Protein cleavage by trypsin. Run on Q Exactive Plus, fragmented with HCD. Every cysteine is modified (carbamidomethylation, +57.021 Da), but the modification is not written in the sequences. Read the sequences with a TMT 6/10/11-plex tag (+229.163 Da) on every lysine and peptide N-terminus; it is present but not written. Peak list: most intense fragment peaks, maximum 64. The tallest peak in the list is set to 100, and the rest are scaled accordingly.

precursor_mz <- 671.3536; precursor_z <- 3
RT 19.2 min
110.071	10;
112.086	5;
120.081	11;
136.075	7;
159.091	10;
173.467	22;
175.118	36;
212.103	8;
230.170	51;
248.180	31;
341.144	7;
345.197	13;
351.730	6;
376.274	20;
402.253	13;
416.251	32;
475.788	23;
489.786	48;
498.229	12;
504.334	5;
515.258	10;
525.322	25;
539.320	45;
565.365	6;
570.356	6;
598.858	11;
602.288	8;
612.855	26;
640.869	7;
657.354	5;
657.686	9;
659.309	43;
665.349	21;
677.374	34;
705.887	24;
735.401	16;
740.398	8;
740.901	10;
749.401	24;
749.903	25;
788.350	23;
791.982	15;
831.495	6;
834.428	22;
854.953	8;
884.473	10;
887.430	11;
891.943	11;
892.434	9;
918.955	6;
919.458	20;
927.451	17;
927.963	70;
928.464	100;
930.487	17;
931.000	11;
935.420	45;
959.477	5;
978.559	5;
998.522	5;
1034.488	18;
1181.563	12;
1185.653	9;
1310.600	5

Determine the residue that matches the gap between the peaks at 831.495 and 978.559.
Observed difference: 147.064. Matching residue: phenylalanine (F). Residue mass: 147.068.

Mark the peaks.
y1: 175.118
y4: 515.258
y5: 602.288
y6: 659.309
y7: 788.350
y8: 935.420
y9: 1034.488
y10: 1181.563
y11: 1310.600
y12++: 834.428
b1: 345.197
b2++: 351.730
b3: 831.495
b3++: 416.251
b4: 978.559
b4++: 489.786
b5++: 539.320
b6++: 612.855
b7++: 677.374
b8++: 705.887
b9++: 749.401
b11++: 854.953
y4-NH3: 498.229
b9-H2O++: 740.398
prec-H2O+++: 665.349
PN internal: 212.103
PNE internal: 341.144
imm R-NH3: 112.086
imm F: 120.081
intact tag: 230.170
b9-H2O++ iso1: 740.901
b9++ iso1: 749.903

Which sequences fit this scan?
  DKEFVFEGSPNER [0.99]

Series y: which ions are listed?
y1, y4, y5, y6, y7, y8, y9, y10, y11 and y12.